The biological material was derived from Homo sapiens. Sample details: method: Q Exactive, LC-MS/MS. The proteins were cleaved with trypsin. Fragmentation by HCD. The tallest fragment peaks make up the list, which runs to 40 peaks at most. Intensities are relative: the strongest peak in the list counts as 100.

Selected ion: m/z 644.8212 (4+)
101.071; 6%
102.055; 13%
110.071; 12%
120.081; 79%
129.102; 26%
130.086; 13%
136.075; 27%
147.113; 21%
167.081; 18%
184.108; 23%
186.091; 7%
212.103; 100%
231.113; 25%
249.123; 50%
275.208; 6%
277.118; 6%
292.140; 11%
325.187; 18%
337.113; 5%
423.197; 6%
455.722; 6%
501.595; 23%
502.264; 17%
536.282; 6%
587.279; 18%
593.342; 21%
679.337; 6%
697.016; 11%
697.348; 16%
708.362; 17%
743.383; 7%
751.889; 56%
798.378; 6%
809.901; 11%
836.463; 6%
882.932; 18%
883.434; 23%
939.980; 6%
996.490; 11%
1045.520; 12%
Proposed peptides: {"EFPNPNIFDPGHFLDKN[Deamidated]GNFKK": "strong"}
PTMs: deamidation on N17
Calculated mass: 2575.2496 Da
Precursor error: +2.4 ppm
Explained intensity: 80%
Bonds covered: 10 of 21
Source protein: Cytochrome P450 2C8 (CYP2C8, P10632)
Position in protein: 400-421
Taxon: Homo sapiens
Measured neutral mass: 2575.256 Da
Ions assigned:
212.103 → internal-PN
120.081 → imm(F)
751.889 → y13 2+
249.123 → a2
129.102 → y1-H2O
883.434 → y15 2+ iso1
184.108 → internal-PN-CO
501.595 → y13 3+
147.113 → y1
593.342 → y5
587.279 → internal-PNIFD
325.187 → internal-PNI
882.932 → y15 2+
708.362 → y6
697.348 → y18 3+ iso1
130.086 → y1-NH3
102.055 → a1
110.071 → imm(H)
292.140 → internal-PGH
996.490 → y17 2+
697.016 → y18 3+
743.383 → y13-NH3 2+
536.282 → internal-PNPNI
836.463 → y7
423.197 → internal-PNPN
277.118 → b2
275.208 → y2